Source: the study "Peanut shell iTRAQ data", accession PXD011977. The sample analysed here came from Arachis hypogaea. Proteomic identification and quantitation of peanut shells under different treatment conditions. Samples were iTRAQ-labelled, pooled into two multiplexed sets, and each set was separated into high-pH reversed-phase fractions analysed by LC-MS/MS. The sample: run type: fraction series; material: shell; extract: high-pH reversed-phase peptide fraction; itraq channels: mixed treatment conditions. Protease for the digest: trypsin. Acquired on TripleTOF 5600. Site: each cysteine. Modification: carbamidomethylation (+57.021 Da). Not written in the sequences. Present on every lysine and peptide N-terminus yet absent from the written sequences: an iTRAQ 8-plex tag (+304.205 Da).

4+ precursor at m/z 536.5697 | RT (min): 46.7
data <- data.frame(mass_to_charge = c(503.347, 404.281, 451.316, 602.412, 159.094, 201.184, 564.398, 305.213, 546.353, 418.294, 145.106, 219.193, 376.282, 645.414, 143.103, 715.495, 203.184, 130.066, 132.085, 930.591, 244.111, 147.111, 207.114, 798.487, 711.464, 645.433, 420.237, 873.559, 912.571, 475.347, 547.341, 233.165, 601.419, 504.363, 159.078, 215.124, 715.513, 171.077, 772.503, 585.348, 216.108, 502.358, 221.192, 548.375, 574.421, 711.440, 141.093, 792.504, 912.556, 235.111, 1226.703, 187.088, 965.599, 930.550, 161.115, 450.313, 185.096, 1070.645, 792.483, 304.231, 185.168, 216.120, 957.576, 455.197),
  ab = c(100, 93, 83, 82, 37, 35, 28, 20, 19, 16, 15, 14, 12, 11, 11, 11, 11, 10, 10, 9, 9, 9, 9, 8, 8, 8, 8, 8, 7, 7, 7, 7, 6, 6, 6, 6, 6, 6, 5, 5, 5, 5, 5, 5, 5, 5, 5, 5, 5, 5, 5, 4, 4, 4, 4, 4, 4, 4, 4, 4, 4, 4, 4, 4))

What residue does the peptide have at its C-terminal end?
Lysine (K).

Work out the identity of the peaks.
[(451.316, "y1"), (564.398, "y2"), (711.464, "y3"), (798.487, "y4"), (404.281, "b1"), (503.347, "b2"), (602.412, "b3"), (715.495, "b4"), (772.503, "b5"), (873.559, "b6"), (930.591, "b7"), (912.571, "b7-H2O"), (1226.703, "b10-H2O"), (376.282, "a1"), (475.347, "a2"), (574.421, "a3"), (159.094, "W immonium"), (305.213, "cleaved tag")]

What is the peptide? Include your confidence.
1) VVVLGTGWAGTSFLK, probability 99%